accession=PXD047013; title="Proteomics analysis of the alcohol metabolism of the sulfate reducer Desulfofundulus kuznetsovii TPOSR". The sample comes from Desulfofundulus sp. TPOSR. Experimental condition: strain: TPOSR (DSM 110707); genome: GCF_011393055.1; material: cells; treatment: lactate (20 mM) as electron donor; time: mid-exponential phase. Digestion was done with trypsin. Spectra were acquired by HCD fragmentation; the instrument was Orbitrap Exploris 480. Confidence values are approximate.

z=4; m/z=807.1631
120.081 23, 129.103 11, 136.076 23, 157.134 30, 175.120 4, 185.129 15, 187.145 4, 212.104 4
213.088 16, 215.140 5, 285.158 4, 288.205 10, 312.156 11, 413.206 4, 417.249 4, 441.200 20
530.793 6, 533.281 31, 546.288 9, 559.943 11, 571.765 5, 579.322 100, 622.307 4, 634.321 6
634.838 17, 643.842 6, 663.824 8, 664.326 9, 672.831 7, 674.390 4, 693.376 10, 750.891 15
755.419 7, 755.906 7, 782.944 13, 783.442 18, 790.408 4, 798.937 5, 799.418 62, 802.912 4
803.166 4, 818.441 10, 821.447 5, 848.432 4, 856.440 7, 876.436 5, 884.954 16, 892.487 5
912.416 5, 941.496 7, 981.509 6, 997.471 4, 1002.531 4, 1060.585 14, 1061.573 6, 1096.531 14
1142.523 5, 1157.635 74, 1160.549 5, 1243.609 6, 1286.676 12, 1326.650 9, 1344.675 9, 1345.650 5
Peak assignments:
y1 175.120
y2 288.205
y3 417.249
y4 546.288
y5 674.390
y6 821.447
y7 892.487
y9 1060.585
y9^2+ 530.793
y10 1157.635
y10^2+ 579.322
y11 1286.676
y11^2+ 643.842
y12^2+ 693.376
y13^2+ 750.891
y14^2+ 799.418
y14^3+ 533.281
y15^2+ 856.440
y16^2+ 884.954
y17^2+ 941.496
b2 185.129
b8 818.441
b9 981.509
b10 1096.531
b11 1243.609
b11^2+ 622.307
b12^2+ 672.831
y11-H2O^2+ 634.838
y14-H2O^2+ 790.408
y16-NH3^2+ 876.436
b12-H2O 1326.650
b12-H2O^2+ 663.824
b12-NH3^2+ 664.326
a2 157.134
prec-NH3^4+ 802.912
int(TL-CO) 187.145
int(NP) 212.104
int(PD) 213.088
int(TL) 215.140
int(LGN) 285.158
int(PDV) 312.156
int(PDVE) 441.200
Imm-F 120.081
Imm-Y 136.076
prec-NH3^4+ isotope 803.166
Candidate peptides:
1. ALYGADKVYDFTLGNPDVEPPAAFKEELR	0.99
Formula: C148H221N35O46 | Theoretical neutral mass: 3224.6030 Da | Precursor error: +6.3 ppm | Intensity explained: 83% | Source protein: Aspartate aminotransferase (SAMN02745219_03478, A0A1M6MMJ2) | Neutral mass: 3224.623 Da